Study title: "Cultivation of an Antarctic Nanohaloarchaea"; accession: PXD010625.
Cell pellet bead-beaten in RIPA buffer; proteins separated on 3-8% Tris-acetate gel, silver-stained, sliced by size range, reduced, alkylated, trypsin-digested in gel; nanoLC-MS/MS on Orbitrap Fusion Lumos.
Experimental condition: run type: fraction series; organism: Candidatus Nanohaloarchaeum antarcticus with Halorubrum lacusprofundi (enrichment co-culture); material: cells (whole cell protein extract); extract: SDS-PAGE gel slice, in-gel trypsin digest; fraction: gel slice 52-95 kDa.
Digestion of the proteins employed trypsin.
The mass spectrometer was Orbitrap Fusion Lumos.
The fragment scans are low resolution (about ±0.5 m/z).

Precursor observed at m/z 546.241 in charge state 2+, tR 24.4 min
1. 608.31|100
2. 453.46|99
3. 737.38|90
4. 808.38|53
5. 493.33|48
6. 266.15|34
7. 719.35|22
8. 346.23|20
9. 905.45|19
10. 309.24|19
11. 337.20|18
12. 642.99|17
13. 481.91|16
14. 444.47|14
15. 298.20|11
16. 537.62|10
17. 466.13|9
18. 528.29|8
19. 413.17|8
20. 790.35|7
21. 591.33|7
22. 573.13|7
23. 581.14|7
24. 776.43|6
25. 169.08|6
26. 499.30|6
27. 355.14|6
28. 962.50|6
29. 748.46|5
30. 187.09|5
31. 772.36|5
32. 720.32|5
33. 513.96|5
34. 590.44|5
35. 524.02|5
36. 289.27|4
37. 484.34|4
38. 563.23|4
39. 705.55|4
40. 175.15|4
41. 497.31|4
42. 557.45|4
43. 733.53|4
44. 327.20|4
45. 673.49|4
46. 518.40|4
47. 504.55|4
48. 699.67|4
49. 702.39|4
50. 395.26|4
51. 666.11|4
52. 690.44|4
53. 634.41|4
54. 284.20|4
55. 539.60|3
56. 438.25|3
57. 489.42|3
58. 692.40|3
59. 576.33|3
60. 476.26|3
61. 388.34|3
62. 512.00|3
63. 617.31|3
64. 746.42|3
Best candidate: EGPAEDFGNR
How sure: 99%
Chemical formula: C45H66N14O18 | Theoretical neutral mass: 1090.4680 Da | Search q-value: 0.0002 | Order not fixed by the main ion series: none
What each peak is: 169.08 is b2-18 | 175.15 is y1 | 187.09 is b2 | 266.15 is b3-18 | 284.20 is b3 | 289.27 is y2 | 327.20 is a4 | 337.20 is b4-18 | 346.23 is y3 | 355.14 is b4 | 444.47 is y8-18^2 | 453.46 is y8^2 | 466.13 is b5-18 | 476.26 is y4-17 | 481.91 is y9^2 | 484.34 is b5 | 493.33 is y4 | 591.33 is y5-17 | 608.31 is y5 | 719.35 is y6-18 | 737.38 is y6 | 746.42 is b7 | 790.35 is y7-18 | 808.38 is y7 | 905.45 is y8 | 962.50 is y9